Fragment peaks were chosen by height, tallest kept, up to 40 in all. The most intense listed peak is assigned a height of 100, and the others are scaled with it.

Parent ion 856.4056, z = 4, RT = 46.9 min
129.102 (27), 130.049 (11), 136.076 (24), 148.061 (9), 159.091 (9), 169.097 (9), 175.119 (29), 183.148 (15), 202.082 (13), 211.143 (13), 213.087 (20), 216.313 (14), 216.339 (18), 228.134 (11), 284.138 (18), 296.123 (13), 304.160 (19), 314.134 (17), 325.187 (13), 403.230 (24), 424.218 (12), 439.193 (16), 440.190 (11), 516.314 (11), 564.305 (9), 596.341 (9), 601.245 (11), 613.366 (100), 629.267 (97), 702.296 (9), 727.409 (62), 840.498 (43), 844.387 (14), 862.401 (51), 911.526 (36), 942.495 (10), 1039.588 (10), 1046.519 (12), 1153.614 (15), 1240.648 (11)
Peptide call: AETHPPGTAPASNSYTPDTTGESGGQALNPLVER [probable, 90%]
Modifications: none
Molecular formula: C144H224N42O55
Mass error: -2.6 ppm
Intensity explained: 68%
Backbone bonds with an ion: 11 of 33
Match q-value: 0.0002
Protein match: Uncharacterized protein (CNMCM8927_006327, A0AAN5YRN0)
Position in protein: 51-84
Precursor neutral mass: 3421.593 Da
Fragment ions: y5 = 613.366; y6 = 727.409; b9 = 862.401; y7 = 840.498; y8 = 911.526; y1 = 175.119; y3 = 403.230; imm. Y = 136.076; int PD = 213.087; y2 = 304.160; int TPD = 314.134; b4 = 439.193; int PL-CO = 183.148; b9-H2O = 844.387; int TPD-H2O = 296.123; int PL = 211.143; int SN = 202.082; int LNP = 325.187; int PPGTA = 424.218; int LN = 228.134; y4 = 516.314; int PDTTGE = 601.245; y9 = 1039.588; int AP = 169.097; y5-NH3 = 596.341

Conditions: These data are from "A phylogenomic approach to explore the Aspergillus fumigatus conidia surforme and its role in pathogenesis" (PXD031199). Sample details: material: conidial surface peptides (trypsin shaving); medium: potato dextrose agar. Proteolysis: trypsin. Data were collected on Q Exactive HF.